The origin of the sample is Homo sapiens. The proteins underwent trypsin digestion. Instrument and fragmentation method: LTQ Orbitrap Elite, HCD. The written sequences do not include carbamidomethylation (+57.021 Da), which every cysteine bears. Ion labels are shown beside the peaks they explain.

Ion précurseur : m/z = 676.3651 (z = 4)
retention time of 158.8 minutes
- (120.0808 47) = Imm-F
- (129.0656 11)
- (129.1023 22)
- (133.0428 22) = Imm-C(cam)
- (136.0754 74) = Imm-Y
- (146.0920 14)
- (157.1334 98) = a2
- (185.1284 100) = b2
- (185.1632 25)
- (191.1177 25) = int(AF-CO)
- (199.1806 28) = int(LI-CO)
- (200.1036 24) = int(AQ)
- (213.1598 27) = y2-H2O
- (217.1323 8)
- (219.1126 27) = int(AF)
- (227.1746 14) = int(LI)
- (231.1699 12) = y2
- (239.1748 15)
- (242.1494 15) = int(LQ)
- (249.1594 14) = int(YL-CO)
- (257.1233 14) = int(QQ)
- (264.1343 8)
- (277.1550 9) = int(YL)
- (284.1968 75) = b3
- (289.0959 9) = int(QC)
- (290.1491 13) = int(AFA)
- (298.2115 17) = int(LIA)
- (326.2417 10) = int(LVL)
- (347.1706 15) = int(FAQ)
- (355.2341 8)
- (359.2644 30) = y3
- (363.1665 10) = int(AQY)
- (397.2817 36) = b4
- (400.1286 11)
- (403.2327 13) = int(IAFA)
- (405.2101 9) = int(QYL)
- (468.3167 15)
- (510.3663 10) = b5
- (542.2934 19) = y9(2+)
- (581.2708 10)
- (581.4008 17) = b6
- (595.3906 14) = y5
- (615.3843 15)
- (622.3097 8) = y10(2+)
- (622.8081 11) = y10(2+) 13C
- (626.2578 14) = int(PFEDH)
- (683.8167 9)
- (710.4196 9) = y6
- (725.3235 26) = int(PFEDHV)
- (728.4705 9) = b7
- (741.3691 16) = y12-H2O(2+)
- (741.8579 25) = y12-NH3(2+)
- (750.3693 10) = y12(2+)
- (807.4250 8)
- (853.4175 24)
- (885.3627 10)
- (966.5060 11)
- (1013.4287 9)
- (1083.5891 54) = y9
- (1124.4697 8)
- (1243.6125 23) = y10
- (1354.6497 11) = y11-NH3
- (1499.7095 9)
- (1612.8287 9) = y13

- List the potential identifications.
  ALVLIAFAQYLQQCPFEDHVKLV (prob. 0.99)

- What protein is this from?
  Albumin (ALB, P02768), residues 45 to 67.

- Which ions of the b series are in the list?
  b2, b3, b4, b5, b6 and b7.

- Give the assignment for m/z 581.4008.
  Assignment for m/z 581.4008: b6, i.e. the first 6 residues (ALVLIA), charge 1+.

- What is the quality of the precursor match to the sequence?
  Referenced to the computed m/z of 676.3648, the error is +0.4 ppm.